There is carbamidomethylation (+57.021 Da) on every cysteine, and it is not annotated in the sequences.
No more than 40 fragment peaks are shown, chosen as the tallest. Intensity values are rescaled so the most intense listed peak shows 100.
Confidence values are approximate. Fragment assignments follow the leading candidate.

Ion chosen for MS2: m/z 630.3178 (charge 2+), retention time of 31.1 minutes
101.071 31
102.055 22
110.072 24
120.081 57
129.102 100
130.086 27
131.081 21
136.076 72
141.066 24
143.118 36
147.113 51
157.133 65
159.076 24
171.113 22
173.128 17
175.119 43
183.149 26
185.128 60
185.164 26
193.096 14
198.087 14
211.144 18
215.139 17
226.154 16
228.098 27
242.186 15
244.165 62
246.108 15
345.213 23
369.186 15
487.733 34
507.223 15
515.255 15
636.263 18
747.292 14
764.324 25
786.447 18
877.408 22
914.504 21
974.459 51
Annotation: y1 +K at 147.11; y4 +ACE at 507.22; y5 +E at 636.26; y6 +Q at 764.32; y7 +L at 877.41; y8 +P at 974.46; y8 2+ at 487.73; b2 +AL at 185.13; y1-H2O at 129.10; y1-NH3 at 130.09; y6-NH3 at 747.29; a2 at 157.13; Imm-Q at 101.07; Imm-E at 102.06
Potential peptides: {"ALTPLQEACEK": "99%"}
Formula: C53H90N14O19S
Share of listed intensity explained: 44%
Cleavages seen: 7 of 10
Protein: DUF711 family protein (PTTT1_LOCUS3182, A0A8J9X104)
Residues: 245-255
Taxon: Phaeodactylum tricornutum

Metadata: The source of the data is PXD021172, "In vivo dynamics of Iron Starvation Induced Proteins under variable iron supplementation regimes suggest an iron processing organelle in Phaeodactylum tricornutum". Derived from Phaeodactylum tricornutum. Recorded for this sample: material: cells. Protease for the digest: trypsin. Instrument for these spectra: Q Exactive Plus.